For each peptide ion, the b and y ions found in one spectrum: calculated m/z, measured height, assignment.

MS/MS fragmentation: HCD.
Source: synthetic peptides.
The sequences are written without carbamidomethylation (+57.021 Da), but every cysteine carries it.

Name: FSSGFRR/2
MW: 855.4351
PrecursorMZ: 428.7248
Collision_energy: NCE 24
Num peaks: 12
175.119 999 y1
235.108 771 b2
268.159 114 y4^2
311.675 582 y5^2
322.140 25 b3
331.220 63 y2
355.191 784 y6^2
478.288 63 y3
535.310 126 y4
622.342 544 y5
682.331 557 b6
709.374 367 y6

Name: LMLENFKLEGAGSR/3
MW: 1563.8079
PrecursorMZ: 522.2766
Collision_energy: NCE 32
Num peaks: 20
175.119 50 y1
245.132 380 b2
262.151 20 y2
319.172 80 y3
390.210 70 y4
409.230 110 y8^2
447.231 400 y5
482.764 100 y9^2
539.786 350 y10^2
576.274 390 y6
604.307 350 y11^2
652.339 70 b12^2
660.849 999 y12^2
689.358 589 y7
726.369 360 y13^2
817.453 260 y8
876.465 10 b7
964.521 90 y9
1078.564 80 y10
1207.607 30 y11

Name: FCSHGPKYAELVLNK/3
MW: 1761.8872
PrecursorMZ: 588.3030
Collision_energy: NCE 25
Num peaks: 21
147.113 200 y1
261.156 300 y2
308.106 300 b2
374.240 300 y3
407.687 200 b7^2
473.308 200 y4
489.219 300 b8^2
524.737 300 b9^2
586.392 300 y5
589.258 200 b10^2
616.356 300 y11^2
645.800 400 b11^2
684.885 200 y12^2
695.335 400 b12^2
715.435 300 y6
728.401 999 y13^2
751.877 100 b13^2
786.472 300 y7
808.417 500 y14^2
814.366 100 b7
949.535 100 y8

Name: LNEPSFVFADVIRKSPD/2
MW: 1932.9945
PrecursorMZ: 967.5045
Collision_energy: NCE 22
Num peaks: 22
228.134 40 b2
231.098 120 y2
318.130 80 y3
357.177 70 b3
602.326 80 y5
688.330 30 b6
715.410 30 y6
787.398 160 b7
789.420 919 y14^2
808.943 140 b14^2
814.478 130 y7
852.459 999 b15^2
853.941 250 y15^2
900.986 80 b16^2
910.963 100 y16^2
929.505 100 y8
934.467 50 b8
1000.542 90 y9
1120.531 110 b10
1147.611 250 y10
1246.679 110 y11
1577.832 50 y14

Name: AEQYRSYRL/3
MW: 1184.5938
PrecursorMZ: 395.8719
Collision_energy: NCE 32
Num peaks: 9
132.102 101 y1
201.087 139 b2
288.203 63 y2
347.703 114 y5^2
429.235 316 y6^2
451.266 89 y3
493.264 999 y7^2
538.298 316 y4
557.786 873 y8^2

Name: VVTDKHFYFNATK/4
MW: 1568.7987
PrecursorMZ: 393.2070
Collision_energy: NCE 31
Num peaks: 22
147.113 999 y1
160.102 30 y3^2
199.144 420 b2
248.160 649 y2
319.198 519 y3
414.224 70 b7^2
433.241 260 y4
457.895 30 y11^3
490.917 30 y12^3
514.253 160 y8^2
543.314 50 b5
569.290 50 b9^2
578.301 80 y9^2
580.309 150 y5
635.814 60 y10^2
680.373 40 b6
686.338 130 y11^2
743.372 120 y6
827.441 60 b7
890.441 100 y7
990.504 50 b8
1027.500 50 y8

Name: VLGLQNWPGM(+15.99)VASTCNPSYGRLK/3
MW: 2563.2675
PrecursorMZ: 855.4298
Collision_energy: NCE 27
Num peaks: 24
213.160 110 b2
270.181 200 b3
383.265 60 b4
410.737 30 y7^2
473.319 30 y4
511.324 30 b5
598.298 30 y10^2
625.367 40 b6
641.814 50 y11^2
677.333 40 y12^2
800.385 20 y14^2
811.446 80 b7
820.468 70 y7
828.895 30 y15^2
877.422 999 y16^2
934.510 30 y8
965.520 20 b9
970.461 280 y17^2
1027.483 390 y18^2
1091.512 340 y19^2
1094.541 40 y9
1176.565 330 y21^2
1282.661 50 b12
1353.658 30 y12

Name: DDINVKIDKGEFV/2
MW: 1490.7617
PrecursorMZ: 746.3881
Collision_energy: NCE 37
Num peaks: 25
118.086 160 y1
231.061 999 b2
265.155 819 y2
344.145 949 b3
458.188 859 b4
468.263 150 y8^2
517.798 50 y9^2
549.793 30 b10^2
557.257 320 b5
574.819 80 y10^2
579.314 390 y5
614.314 60 b11^2
631.361 50 y11^2
685.352 20 b6
687.849 20 b12^2
694.341 310 y6
798.436 140 b7
807.425 260 y7
913.463 100 b8
935.520 529 y8
1034.588 130 y9
1041.557 30 b9
1098.579 30 b10
1148.631 90 y10
1227.622 40 b11

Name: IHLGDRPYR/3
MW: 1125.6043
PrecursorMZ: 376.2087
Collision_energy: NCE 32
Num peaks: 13
175.119 160 y1
218.121 20 y3^2
251.150 300 b2
296.172 290 y4^2
338.182 30 y2
353.685 20 y5^2
364.234 20 b3
382.196 360 y6^2
435.235 230 y3
438.738 999 y7^2
507.267 250 y8^2
591.336 30 y4
763.385 20 y6

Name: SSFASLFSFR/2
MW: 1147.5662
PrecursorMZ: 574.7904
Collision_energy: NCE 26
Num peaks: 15
175.071 140 b2
175.119 60 y1
322.140 240 b3
322.187 100 y2
393.177 110 b4
409.219 220 y3
480.209 30 b5
487.758 130 y8^2
556.288 500 y4
593.293 20 b6
669.372 260 y5
756.404 999 y6
827.441 739 y7
974.509 330 y8
1061.542 10 y9

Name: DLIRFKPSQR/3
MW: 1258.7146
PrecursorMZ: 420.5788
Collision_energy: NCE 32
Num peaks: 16
175.119 130 y1
229.118 110 b2
244.135 320 y4^2
303.178 60 y2
342.202 10 b3
390.210 360 y3
435.763 20 b7^2
459.767 110 y7^2
487.262 999 y4
498.303 130 b4
516.309 569 y8^2
572.851 60 y9^2
615.357 30 y5
645.372 50 b5
762.426 40 y6
773.467 170 b6

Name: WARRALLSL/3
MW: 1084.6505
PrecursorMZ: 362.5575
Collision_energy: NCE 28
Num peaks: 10
132.102 454 y1
219.134 130 y2
285.667 91 b4^2
321.185 117 b5^2
377.727 454 b6^2
434.269 661 b7^2
450.293 39 y8^2
477.785 999 b8^2
754.447 39 b6
867.531 13 b7

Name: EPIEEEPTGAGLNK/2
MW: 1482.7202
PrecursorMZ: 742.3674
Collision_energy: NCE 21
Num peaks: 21
147.113 40 y1
227.103 20 b2
261.156 120 y2
340.187 30 b3
374.240 30 y3
379.214 20 y8^2
431.261 180 y4
469.229 30 b4
502.298 40 y5
559.320 120 y6
572.778 90 y11^2
598.272 30 b5
629.320 120 y12^2
660.367 30 y7
677.846 60 y13^2
727.314 70 b6
757.420 999 y8
886.463 340 y9
1015.505 210 y10
1144.548 130 y11
1257.632 30 y12